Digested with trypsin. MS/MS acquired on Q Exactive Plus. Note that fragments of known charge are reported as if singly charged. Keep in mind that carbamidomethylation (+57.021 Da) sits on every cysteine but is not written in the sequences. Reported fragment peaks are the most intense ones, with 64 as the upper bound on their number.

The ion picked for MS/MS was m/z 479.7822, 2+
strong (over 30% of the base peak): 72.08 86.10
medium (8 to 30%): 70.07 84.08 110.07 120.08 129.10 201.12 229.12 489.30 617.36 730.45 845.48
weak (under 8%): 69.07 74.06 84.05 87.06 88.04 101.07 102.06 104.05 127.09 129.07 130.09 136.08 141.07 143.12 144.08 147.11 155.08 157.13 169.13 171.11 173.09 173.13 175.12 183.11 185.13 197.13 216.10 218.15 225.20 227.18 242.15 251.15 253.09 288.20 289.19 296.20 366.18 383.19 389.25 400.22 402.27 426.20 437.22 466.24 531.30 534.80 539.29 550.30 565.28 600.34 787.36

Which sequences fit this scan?
* LDIQSIAAK (99%)

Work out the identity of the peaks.
- 147.11: y1
- 218.15: y2
- 289.19: y3
- 402.27: y4
- 489.30: y5
- 617.36: y6
- 730.45: y7
- 845.48: y8
- 229.12: b2
- 129.10: y1-H2O
- 130.09: y1-NH3
- 600.34: y6-NH3
- 539.29: b5-H2O
- 201.12: a2
- 157.13: internal-IA-CO
- 185.13: internal-IA
- 216.10: internal-QS
- 242.15: internal-IQ
- 400.22: internal-QSIA
- 84.05: Q-NH3 immonium
- 84.08: K-NH3 immonium
- 86.10: L/I immonium
- 88.04: D immonium
- 101.07: Q immonium

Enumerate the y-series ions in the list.
y1, y2, y3, y4, y5, y6, y7 and y8.

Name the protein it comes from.
Glycosyltransferase family 9 protein (HWQ14_04115, A0A7H8UDS7), residues 345 to 353.

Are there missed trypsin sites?
None present.